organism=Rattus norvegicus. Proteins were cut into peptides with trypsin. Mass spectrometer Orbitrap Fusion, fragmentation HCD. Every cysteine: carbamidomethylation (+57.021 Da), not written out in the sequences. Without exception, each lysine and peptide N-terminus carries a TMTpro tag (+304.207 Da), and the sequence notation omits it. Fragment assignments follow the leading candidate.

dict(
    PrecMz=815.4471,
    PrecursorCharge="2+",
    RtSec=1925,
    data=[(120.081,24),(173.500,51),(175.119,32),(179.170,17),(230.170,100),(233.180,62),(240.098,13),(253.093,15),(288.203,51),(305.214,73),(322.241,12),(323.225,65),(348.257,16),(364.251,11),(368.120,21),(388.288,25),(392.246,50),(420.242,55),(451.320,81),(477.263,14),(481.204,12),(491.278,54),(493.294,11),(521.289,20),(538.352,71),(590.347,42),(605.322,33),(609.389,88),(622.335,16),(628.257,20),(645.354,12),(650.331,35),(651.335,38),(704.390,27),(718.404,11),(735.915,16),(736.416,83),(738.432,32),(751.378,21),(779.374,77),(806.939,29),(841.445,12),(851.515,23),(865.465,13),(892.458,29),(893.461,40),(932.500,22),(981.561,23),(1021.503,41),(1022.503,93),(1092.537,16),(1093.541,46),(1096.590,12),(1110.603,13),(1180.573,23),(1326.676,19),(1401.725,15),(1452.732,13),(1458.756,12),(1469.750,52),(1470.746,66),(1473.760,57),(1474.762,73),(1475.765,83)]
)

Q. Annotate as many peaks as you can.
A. y1 +K at 451.320, y2 +S at 538.352, y3 +A at 609.389, y4 +E at 738.432, y5 +L at 851.515, b1 +S at 392.246, b2 +E at 521.289, b3 +E at 650.331, b4 +E at 779.374, b5 +L at 892.458, b6 +E at 1021.503, b7 +A at 1092.537, a1 at 364.251, a2 at 493.294, a3 at 622.335, a4 at 751.378, whole tag at 305.214

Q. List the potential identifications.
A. SEEELEASK (very strong, 99%)

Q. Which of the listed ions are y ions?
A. y1, y2, y3, y4 and y5.

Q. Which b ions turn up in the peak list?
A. b1, b2, b3, b4, b5, b6 and b7.

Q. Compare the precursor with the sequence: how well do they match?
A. The error is +2.6 ppm, given a calculated m/z of 815.4450.

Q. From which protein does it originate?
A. F-actin monooxygenase (Mical3, A0A8I6A4K7), residues 1128 to 1136 (other genes whose proteins hold it: 1).